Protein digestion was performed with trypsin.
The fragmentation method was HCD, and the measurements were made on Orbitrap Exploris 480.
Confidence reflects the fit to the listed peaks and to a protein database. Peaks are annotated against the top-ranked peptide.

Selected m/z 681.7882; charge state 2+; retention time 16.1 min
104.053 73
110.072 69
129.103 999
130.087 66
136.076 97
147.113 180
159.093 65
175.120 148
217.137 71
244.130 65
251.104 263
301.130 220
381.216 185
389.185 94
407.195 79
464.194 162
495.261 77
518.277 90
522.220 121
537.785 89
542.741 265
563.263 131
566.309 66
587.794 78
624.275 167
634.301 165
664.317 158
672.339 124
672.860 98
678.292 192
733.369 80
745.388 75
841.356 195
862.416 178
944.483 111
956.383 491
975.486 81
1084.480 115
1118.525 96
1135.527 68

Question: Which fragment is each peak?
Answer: {"y1 +K": 147.113, "y7": 841.356, "y8 +D": 956.383, "y9 +K": 1084.480, "y9++": 542.741, "y10++ +Y": 624.275, "b3 +DYK": 407.195, "b4 +D": 522.220, "y1-H2O": 129.103, "y1-NH3": 130.087, "y2-NH3": 244.130, "b3-H2O": 389.185, "a2": 251.104, "imm(M)": 104.053, "imm(Y)": 136.076}

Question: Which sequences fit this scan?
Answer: DYKDFDM[Oxidation]NGNK
Probability correct: 0.99

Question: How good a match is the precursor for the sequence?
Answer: Against the calculated m/z of 681.7852, the error is +4.4 ppm.

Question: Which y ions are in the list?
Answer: y1, y7, y8, y9 and y10.